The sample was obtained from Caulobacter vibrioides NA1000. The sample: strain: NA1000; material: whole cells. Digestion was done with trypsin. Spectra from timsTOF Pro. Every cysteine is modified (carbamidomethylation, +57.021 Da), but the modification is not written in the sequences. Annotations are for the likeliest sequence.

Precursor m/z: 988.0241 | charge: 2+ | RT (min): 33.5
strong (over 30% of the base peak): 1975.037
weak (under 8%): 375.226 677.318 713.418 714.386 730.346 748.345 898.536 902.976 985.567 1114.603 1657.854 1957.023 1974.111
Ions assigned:
375.23,y3
677.32,b6
713.42,y7
714.39,y14(2+)
730.35,b7-H2O
748.35,b7
898.54,y9
902.98,y17(2+)
985.57,y10
1114.60,y11
1657.85,y16
1975.04,p
Candidate: AVFTEQ[Deamidated]ALESGKPAAVVEK
ID confidence: very strong
Modifications: deamidation on Q6 | Theoretical neutral mass: 1974.0310 Da | Matched intensity: 97% | Protein: Elongation factor Ts (tsf, B8GWS2)